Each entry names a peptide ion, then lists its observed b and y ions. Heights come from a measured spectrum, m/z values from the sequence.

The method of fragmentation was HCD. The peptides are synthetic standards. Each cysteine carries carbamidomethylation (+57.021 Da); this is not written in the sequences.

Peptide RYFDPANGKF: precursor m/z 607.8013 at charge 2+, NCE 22
166.086 = 50 y_1
294.181 = 60 y_2
351.203 = 120 y_3
461.214 = 20 b_8(2+)
465.246 = 20 y_4
467.240 = 40 b_3
525.262 = 60 b_9(2+)
582.267 = 999 b_4
633.336 = 470 y_6
679.320 = 10 b_5
750.357 = 120 b_6
864.400 = 80 b_7
921.421 = 80 b_8
1049.516 = 20 b_9

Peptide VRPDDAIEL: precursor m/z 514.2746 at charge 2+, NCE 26
132.102 = 220 y_1
256.177 = 30 b_2
261.145 = 140 y_2
327.664 = 40 b_6(2+)
374.229 = 10 y_3
384.206 = 50 b_7(2+)
448.727 = 140 b_8(2+)
468.257 = 20 b_4
583.283 = 60 b_5
654.321 = 629 b_6
767.405 = 999 b_7
772.372 = 20 y_7
896.447 = 490 b_8

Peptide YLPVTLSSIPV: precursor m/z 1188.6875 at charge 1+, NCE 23
473.276 = 38 b_4
574.324 = 38 b_5
615.371 = 38 y_6
687.408 = 154 b_6
774.440 = 173 b_7
861.472 = 250 b_8
912.540 = 77 y_9
974.556 = 999 b_9

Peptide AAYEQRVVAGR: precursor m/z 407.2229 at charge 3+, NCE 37
143.081 = 220 b_2
175.119 = 310 y_1
232.140 = 100 y_2
303.178 = 310 y_3
329.211 = 70 y_6(2+)
393.241 = 809 y_7(2+)
402.246 = 380 y_4
457.762 = 599 y_8(2+)
501.314 = 400 y_5
539.294 = 999 y_9(2+)
574.812 = 490 y_10(2+)
917.484 = 20 b_8

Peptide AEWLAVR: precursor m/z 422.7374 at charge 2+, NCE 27
175.119 = 100 y_1
201.087 = 280 b_2
274.187 = 70 y_2
322.698 = 80 y_5(2+)
345.224 = 430 y_3
387.166 = 70 b_3
458.309 = 500 y_4
500.250 = 10 b_4
644.388 = 999 y_5
773.430 = 40 y_6

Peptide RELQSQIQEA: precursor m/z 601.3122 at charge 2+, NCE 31
219.098 = 70 y_2
286.151 = 30 b_2
307.666 = 50 b_5(2+)
347.156 = 90 y_3
371.696 = 80 b_6(2+)
399.235 = 70 b_3
428.238 = 90 b_7(2+)
460.240 = 20 y_4
492.267 = 10 b_8(2+)
527.294 = 330 b_4
556.788 = 80 b_9(2+)
614.326 = 120 b_5
742.384 = 999 b_6
855.468 = 659 b_7
983.527 = 490 b_8
1112.569 = 10 b_9

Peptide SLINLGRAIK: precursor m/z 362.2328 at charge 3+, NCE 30
147.113 = 240 y_1
201.123 = 310 b_2
260.197 = 30 y_2
272.682 = 20 y_5(2+)
329.224 = 140 y_6(2+)
331.234 = 20 y_3
377.732 = 100 b_7(2+)
386.245 = 380 y_7(2+)
442.787 = 390 y_8(2+)
487.335 = 20 y_4
544.357 = 679 y_5
657.441 = 699 y_6
754.457 = 220 b_7
771.484 = 999 y_7

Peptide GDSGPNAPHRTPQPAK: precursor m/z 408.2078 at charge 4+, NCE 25
147.113 = 40 y_1
173.056 = 160 b_2
260.088 = 20 b_3
315.203 = 50 y_3
344.530 = 30 y_9(3+)
368.209 = 10 y_10(3+)
406.223 = 10 y_11(3+)
438.574 = 999 y_12(3+)
457.581 = 400 y_13(3+)
467.764 = 40 y_8(2+)
486.592 = 230 y_14(3+)
516.291 = 340 y_9(2+)
540.314 = 20 y_5
551.809 = 160 y_10(2+)
608.831 = 200 y_11(2+)
641.362 = 10 y_6
657.357 = 190 y_12(2+)
685.868 = 40 y_13(2+)